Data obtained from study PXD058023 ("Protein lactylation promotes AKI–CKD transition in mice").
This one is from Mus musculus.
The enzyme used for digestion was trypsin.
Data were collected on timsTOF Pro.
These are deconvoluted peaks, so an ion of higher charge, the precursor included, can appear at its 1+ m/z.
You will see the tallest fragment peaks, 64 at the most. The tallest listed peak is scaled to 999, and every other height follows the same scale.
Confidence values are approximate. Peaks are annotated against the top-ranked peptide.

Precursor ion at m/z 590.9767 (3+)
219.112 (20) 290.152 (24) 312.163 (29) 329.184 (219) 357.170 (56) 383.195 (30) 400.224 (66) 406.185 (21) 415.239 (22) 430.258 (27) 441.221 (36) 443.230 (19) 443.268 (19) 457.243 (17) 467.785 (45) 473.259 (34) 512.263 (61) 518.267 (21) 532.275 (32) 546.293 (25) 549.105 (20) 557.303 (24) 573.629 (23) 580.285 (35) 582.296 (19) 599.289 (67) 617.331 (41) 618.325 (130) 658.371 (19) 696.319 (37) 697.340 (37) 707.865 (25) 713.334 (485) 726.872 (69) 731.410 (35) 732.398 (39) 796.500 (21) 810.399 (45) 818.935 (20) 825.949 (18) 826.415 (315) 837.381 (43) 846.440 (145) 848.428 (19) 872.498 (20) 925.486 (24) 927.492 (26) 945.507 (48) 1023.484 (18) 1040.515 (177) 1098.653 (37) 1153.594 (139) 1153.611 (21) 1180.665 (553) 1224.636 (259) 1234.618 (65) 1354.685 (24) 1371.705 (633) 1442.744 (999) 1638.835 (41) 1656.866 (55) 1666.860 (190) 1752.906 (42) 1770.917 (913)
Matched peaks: 441.221: y3+, 512.263: y4+, 599.289: y5+, 713.334: y6+, 357.170: y6++, 826.415: y7+, 925.486: y8+, 1040.515: y9+, 1153.594: y10+, 1224.636: y11+, 1371.705: y12+, 1442.744: y13+, 1656.866: y14+, 329.184: b2+, 400.224: b3+, 618.325: b5+, 731.410: b6+, 846.440: b7+, 945.507: b8+, 473.259: b8++, 1023.484: y9-NH3+, 1354.685: y12-NH3+, 383.195: b3-NH3+, 927.492: b8-H2O+, 1770.917: p+, 219.112: internal-AF, 290.152: internal-AFA
Proposed sequence: NK[+86.0368]AFALDVINSAHER (prob. 0.75)
Neutral mass: 1769.908 Da